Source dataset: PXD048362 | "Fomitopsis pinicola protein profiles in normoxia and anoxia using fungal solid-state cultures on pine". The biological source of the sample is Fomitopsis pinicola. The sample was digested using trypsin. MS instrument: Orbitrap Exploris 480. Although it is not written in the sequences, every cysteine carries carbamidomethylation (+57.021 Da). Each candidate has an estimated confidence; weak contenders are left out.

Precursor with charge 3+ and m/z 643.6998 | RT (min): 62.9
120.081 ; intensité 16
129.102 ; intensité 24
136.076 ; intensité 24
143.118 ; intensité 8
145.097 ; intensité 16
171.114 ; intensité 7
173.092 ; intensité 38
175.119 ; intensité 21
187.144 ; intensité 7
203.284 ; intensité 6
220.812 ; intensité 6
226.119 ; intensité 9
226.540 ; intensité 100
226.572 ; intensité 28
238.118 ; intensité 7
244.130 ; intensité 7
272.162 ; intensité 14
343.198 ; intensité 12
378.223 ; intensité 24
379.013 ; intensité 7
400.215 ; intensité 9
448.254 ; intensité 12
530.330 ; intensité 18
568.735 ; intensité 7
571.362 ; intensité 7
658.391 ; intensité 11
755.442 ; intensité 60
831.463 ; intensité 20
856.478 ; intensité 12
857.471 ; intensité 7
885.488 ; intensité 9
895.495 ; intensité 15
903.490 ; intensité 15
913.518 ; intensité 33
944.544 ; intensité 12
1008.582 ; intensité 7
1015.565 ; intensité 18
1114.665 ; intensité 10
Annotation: 175.119 = y1 +R, 530.330 = y4 +ILE, 755.442 = y6 +PQ, 378.223 = y6²⁺, 856.478 = y7 +T, 913.518 = y8 +G, 571.362 = b5, 658.391 = b6 +S, 903.490 = b9 +SGT, 400.215 = y3-NH3, 895.495 = y8-H2O, 448.254 = y8-H2O²⁺, 1008.582 = y9-H2O, 885.488 = b9-H2O, 272.162 = GTL internal
Hits:
  KMVVLSSGTLGTPQILER (0.45)
  KMVVISSGTLGTPQILER (0.45)
I/L variants: identical fragment masses.